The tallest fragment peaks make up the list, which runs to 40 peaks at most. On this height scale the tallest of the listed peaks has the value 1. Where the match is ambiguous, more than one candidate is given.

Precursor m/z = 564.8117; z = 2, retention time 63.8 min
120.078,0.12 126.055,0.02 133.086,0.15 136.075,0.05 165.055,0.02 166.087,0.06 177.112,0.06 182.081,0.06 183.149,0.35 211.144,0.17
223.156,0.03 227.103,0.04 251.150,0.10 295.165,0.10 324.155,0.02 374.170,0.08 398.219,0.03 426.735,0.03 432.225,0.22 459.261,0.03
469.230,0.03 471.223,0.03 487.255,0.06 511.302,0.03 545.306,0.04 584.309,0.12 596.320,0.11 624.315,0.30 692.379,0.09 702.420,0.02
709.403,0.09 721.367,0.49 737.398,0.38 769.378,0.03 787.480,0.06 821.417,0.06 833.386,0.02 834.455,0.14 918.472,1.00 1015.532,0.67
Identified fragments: [(182.08, "y1"), (295.17, "y2"), (432.23, "y3"), (545.31, "y4"), (692.38, "y5"), (821.42, "y6"), (918.47, "y7"), (1015.53, "y8"), (211.14, "b2"), (584.31, "b5"), (834.46, "b7"), (183.15, "a2"), (223.16, "IH-28 internal"), (227.10, "PE internal"), (251.15, "IH internal"), (324.16, "PPE internal"), (374.17, "PEF internal"), (398.22, "FIH internal"), (471.22, "PPEF internal"), (487.26, "PEFI internal"), (511.30, "FIHL internal"), (624.32, "PEFIH internal"), (721.37, "PPEFIH internal"), (737.40, "PEFIHL internal"), (136.08, "Imm-Y")]
Top candidate: LPPEFIHLY, probability 0.99
Error: +6.5 ppm
Backbone bonds with an ion: 8 of 8
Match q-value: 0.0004
Source protein: CCR4-NOT transcription complex subunit 11 (CNOT11, Q9UKZ1)
Residues: 420-428
Precursor neutral mass: 1127.609 Da
Order not fixed by the main ion series: none

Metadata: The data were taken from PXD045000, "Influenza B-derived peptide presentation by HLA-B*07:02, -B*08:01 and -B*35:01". Sample origin: Homo sapiens. Sample conditions: strain: C1R.B*35:01; material: B-lymphoblastoid cells; genotype: transfected with HLA-B*35:01; treatment: uninfected; extract: HLA class I peptides immunopurified with W6/32 antibody; fraction: pool 4. The peptides were measured without protease digestion. For these measurements the instrument was Q Exactive.